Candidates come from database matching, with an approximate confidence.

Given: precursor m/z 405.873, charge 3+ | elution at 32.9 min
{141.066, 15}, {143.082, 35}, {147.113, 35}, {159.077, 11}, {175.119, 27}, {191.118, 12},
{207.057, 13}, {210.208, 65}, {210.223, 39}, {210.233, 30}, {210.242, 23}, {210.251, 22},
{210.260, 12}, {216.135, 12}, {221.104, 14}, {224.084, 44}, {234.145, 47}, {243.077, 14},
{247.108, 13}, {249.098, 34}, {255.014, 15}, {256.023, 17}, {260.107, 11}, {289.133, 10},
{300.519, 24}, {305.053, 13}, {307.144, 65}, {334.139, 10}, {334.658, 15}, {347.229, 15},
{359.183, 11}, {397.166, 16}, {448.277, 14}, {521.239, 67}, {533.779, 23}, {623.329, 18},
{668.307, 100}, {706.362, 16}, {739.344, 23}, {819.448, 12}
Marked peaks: 147.11 y1 +K | 234.15 y2 +S | 347.23 y3 +L | 448.28 y4 +T | 706.36 y6 +EQ[Deamidated] | 819.45 y7 +L | 260.11 b2 +MQ | 397.17 b3 +H | 216.14 y2-H2O | 533.78 y9-H2O++ | 243.08 b2-NH3
Interpretation: MQHLEQ[Deamidated]TLSK (98%)
PTMs: deamidation on Q6 | Monoisotopic mass: 1214.5965 Da | Bonds covered: 7 of 9 | Residues whose order the peaks leave open: M1-Q2, E5-Q6

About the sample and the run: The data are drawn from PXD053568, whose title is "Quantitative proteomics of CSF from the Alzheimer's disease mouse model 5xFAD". Sample origin: Mus musculus. Conditions of this sample: material: cerebrospinal fluid. Protein digestion was performed with trypsin. MS instrument: Q Exactive HF | fragmentation: HCD.